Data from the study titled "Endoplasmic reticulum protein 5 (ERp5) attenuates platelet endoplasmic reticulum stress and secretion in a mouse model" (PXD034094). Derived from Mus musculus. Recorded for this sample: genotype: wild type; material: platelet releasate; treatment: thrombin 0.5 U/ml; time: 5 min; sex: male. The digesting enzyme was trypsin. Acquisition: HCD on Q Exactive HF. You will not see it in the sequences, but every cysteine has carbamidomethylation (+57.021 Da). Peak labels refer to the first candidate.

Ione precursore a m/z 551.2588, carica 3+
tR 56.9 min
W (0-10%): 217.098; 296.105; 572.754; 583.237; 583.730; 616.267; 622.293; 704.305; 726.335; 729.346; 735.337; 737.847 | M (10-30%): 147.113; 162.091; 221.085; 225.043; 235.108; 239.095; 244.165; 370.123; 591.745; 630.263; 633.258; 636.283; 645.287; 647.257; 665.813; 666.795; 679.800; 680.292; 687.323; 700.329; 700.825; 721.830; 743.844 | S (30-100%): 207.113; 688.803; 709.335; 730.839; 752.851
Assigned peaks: y1 +K = 147.113 | y4²⁺ +QLV = 244.165 | y11²⁺ = 665.813 | y12²⁺ +S = 709.335 | y13²⁺ +S = 752.851 | b2 +FS = 235.108 | y12-H2O²⁺ = 700.329 | y12-NH3²⁺ = 700.825 | y13-H2O²⁺ = 743.844 | b2-H2O = 217.098 | a2 = 207.113
Rank 1: FSSSTFEQVNQLVK with a calcium ion in place of two protons (+37.947 Da) (unlocalised)
Assignment confidence: very weak, 35%
Alternative assignments: -